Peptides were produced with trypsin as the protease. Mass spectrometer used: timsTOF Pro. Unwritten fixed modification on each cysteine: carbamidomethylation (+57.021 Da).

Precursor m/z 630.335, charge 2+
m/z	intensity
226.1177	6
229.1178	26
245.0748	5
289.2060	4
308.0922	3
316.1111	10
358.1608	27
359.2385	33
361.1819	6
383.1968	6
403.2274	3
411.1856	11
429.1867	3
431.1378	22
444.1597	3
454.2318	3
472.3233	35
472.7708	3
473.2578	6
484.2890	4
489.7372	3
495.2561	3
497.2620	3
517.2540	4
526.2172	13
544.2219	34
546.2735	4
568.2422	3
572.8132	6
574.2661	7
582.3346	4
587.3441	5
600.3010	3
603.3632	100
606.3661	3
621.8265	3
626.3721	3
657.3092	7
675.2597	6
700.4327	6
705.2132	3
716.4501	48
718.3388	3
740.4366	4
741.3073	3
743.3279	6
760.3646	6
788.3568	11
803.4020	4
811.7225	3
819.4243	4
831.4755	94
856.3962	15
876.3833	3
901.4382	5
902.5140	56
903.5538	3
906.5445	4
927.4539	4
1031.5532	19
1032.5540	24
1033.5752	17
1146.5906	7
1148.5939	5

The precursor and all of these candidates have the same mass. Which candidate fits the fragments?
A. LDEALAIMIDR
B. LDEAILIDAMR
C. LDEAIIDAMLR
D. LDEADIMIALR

Answer: D (LDEADIMIALR). Tally of matched b and y ions: 7 for A, 6 for B, 6 for C and 14 for D.

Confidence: 0.99
Fragment matches:
- 359.2385: y3
- 472.3233: y4
- 603.3632: y5
- 716.4501: y6
- 831.4755: y7
- 902.5140: y8
- 1031.5532: y9
- 1146.5906: y10
- 229.1178: b2
- 358.1608: b3
- 544.2219: b5
- 657.3092: b6
- 788.3568: b7
- 901.4382: b8
- 411.1856: b4-18
- 526.2172: b5-18
- 621.8265: prec-17^2
- 245.0748: internal-DE
- 316.1111: internal-DEA
- 431.1378: internal-DEAD
- 1032.5540: y9 iso1